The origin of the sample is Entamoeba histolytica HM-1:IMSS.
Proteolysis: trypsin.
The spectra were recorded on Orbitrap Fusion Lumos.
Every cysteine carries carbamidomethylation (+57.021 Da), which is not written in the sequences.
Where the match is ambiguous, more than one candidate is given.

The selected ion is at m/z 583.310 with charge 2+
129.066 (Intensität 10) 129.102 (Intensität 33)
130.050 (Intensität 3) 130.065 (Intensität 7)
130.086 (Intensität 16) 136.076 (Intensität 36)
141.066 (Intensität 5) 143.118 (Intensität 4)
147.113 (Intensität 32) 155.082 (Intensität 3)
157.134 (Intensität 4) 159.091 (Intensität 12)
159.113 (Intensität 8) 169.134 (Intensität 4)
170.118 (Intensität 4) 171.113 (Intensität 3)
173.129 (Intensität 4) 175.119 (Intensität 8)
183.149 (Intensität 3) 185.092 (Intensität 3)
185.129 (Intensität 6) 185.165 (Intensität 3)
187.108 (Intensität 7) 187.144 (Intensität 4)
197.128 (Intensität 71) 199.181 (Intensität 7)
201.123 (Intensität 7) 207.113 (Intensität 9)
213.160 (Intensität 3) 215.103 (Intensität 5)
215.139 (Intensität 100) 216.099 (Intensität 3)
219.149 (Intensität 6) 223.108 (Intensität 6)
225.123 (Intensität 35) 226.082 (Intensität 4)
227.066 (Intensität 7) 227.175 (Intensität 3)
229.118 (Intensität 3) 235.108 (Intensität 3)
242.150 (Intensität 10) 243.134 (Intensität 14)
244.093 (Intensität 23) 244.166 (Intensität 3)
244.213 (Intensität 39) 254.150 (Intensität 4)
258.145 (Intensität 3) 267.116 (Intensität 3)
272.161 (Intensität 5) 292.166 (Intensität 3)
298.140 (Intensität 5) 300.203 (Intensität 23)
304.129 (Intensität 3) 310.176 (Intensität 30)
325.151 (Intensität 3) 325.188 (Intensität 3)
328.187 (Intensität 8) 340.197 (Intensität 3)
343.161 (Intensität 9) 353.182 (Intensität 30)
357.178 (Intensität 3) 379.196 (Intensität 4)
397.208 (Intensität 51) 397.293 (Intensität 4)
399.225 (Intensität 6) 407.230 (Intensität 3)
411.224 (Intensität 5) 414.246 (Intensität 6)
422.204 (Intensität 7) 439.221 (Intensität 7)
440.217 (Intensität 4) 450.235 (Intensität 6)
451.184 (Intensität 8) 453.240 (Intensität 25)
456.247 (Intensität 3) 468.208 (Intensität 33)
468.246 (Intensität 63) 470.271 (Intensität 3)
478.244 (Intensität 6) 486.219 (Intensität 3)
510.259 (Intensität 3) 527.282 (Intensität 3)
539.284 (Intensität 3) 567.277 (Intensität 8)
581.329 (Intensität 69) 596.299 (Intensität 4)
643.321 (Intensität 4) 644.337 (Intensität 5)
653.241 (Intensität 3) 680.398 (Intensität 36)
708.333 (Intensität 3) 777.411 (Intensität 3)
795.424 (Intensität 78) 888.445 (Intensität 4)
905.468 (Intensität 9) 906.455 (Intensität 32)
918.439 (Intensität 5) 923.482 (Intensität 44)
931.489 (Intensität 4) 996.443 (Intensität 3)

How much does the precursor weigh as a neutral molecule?
1164.605 Da; that is (m/z − 1.00728) times 2.

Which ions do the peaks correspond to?
- 129.102: y1-H2O
- 130.086: y1-NH3
- 136.076: imm. Y
- 147.113: y1
- 157.134: LA-CO internal
- 185.129: LA internal
- 185.165: VL-CO internal
- 187.108: DV-CO internal
- 213.160: VL internal
- 215.103: DV internal
- 215.139: a2
- 216.099: QD-CO internal
- 225.123: b2-H2O
- 242.150: LQ internal
- 243.134: b2
- 244.093: QD internal
- 254.150: LAS-H2O internal
- 272.161: LAS internal
- 292.166: y2-H2O
- 310.176: y2
- 328.187: DVL internal
- 343.161: QDV internal
- 353.182: b3-H2O
- 357.178: LQD internal
- 379.196: y3-H2O
- 397.208: y3
- 399.225: DVLA internal
- 450.235: y4-H2O
- 453.240: y8-H2O++
- 456.247: LQDV internal
- 468.208: b4-H2O
- 468.246: y4
- 486.219: b4
- 567.277: b5-H2O
- 581.329: y5
- 680.398: y6
- 777.411: y7-H2O
- 795.424: y7
- 905.468: y8-H2O
- 906.455: y8-NH3
- 923.482: y8

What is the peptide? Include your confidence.
ELQDVLASYK (99%)

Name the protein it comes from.
Ras GTPase activating protein, putative (EHI_035800, C4LY07), residues 655 to 664.

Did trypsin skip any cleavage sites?
Zero missed sites.